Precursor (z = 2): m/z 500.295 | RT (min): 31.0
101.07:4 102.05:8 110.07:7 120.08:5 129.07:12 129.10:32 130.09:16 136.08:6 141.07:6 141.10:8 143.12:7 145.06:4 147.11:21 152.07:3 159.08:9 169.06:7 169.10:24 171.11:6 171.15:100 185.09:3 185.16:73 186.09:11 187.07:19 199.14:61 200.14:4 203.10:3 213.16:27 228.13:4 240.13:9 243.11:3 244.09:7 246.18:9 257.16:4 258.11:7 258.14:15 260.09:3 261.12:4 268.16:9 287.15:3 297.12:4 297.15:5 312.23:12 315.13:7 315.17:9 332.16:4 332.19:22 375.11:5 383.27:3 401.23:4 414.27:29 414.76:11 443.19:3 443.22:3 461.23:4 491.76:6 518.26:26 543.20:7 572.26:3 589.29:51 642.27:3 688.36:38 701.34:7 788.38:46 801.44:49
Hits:
1. VVIVAGEGQK (very strong, 99%)
Formula: C44H78N12O14; Explained intensity: 74%; Bond coverage: 7 of 9; Order taken from the database: G8-Q9
Assignments:
171.15: a2
185.16: VI-CO internal
199.14: b2
589.29: y6
801.44: y8
688.36: y7
129.10: y1-H2O
213.16: VI internal
518.26: y5
332.19: y3
147.11: y1
187.07: GE internal
130.09: y1-NH3
258.14: y2-NH3
129.07: AG internal
312.23: b3
186.09: GQ internal
159.08: GE-CO internal
315.17: y3-NH3
102.05: Imm-E
143.12: VA-CO internal
244.09: GEG internal
315.13: EGQ internal
258.11: AGE internal
169.06: GE-H2O internal
171.11: VA internal
257.16: y2-H2O
401.23: y8 2+
101.07: Imm-Q
461.23: y4
228.13: VAG internal
297.12: EGQ-H2O internal
383.27: VIVA internal
572.26: y6-NH3
443.22: y4-H2O

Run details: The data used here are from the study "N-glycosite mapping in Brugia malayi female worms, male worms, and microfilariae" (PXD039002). Biological source: Brugia malayi. Recorded for this sample: material: microfilariae; time: microfilariae; treatment: PNGase F deglycosylation in 18O water; extract: total tryptic peptides (no enrichment). Enzyme used for proteolysis: trypsin. Peptides were fragmented with HCD and the spectra were recorded on Q Exactive.